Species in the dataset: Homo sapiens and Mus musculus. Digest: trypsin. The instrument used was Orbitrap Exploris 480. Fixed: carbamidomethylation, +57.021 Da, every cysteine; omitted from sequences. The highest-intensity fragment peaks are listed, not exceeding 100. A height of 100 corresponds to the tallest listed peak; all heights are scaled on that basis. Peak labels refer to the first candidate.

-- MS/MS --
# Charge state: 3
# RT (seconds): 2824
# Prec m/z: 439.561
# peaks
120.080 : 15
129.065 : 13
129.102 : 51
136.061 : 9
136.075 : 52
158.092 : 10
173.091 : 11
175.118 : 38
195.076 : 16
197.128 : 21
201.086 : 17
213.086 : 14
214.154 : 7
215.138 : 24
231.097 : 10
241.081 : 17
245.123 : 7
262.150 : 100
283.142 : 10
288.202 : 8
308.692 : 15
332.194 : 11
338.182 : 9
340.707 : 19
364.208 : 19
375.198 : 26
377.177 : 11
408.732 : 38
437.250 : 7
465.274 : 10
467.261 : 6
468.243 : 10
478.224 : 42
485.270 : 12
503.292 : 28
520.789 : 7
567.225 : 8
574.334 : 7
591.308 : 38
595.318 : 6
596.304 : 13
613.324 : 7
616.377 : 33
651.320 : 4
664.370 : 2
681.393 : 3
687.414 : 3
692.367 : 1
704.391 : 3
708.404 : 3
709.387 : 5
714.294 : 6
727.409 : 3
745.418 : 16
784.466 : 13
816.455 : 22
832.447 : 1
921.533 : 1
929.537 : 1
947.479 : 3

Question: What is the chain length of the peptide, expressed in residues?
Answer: The peptide is 11 residues long.

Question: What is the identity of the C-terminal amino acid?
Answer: Arginine, i.e. R.

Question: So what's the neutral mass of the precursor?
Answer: (m/z − 1.00728) × 3 = 1315.661 Da.

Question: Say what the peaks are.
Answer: 175.118 y(1); 375.198 y(3); 503.292 y(4); 616.377 y(5); 308.692 y(5)++; 745.418 y(6); 816.455 y(7); 408.732 y(7)++; 929.537 y(8); 465.274 y(8)++; 158.092 y(1)-NH3; 727.409 y(6)-H2O; 364.208 y(6)-H2O++; 520.789 y(9)-H2O++; 241.081 b(2)-H2O; 231.097 a(2)

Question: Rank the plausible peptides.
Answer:
1. EEEIAELKAER | almost certain
Looks chimeric with: QIKDQILTDSR (3+, m/z 439.58): 262.150 y(2); 377.177 y(3); 478.224 y(4); 485.270 b(4); 591.308 y(5); 704.391 y(6); 832.447 y(7); 947.479 y(8)